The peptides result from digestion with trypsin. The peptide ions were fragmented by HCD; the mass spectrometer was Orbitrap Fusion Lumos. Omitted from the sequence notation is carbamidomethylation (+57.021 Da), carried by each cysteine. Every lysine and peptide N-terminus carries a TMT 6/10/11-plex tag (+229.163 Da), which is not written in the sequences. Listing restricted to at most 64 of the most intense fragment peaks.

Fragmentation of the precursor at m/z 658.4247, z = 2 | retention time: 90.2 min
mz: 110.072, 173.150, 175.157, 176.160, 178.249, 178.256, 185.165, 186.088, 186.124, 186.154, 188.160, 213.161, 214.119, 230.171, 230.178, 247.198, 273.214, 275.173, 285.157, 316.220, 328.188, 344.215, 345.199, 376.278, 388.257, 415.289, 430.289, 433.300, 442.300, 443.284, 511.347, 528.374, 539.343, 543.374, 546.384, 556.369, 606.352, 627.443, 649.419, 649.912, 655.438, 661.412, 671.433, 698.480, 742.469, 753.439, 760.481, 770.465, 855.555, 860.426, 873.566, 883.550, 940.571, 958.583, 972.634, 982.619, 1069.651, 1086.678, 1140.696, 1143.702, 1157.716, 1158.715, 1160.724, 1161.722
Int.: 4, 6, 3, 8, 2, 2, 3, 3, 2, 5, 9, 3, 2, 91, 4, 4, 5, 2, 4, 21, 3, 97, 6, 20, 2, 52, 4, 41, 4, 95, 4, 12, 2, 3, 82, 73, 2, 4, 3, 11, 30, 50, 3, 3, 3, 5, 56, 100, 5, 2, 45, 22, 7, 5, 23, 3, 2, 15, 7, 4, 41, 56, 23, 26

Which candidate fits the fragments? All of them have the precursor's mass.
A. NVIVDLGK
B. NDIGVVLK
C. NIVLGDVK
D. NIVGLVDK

NVIVDLGK (A).

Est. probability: 0.99
Interpreted peaks:
| m/z | ion |
|---|---|
| 770.465 | b5 |
| 344.215 | b1 |
| 443.284 | b2 |
| 230.171 | intact tag |
| 546.384 | y3 |
| 556.369 | b3 |
| 760.481 | y5 |
| 415.289 | a2 |
| 661.412 | y4 |
| 873.566 | y6 |
| 433.300 | y2 |
| 655.438 | b4 |
| 972.634 | y7 |
| 883.550 | b6 |
| 316.220 | a1 |
| 376.278 | y1 |
| 528.374 | a3 |
| 649.912 | precursor-NH3 2+ |
| 940.571 | b7 |
| 855.555 | y6-H2O |
| 753.439 | b5-NH3 |
| 627.443 | a4 |
| 742.469 | y5-H2O |
| 328.188 | internal-IVD |
| 649.419 | precursor-H2O 2+ |
| 213.161 | internal-VI |
| 185.165 | internal-VI-CO |
| 539.343 | b3-NH3 |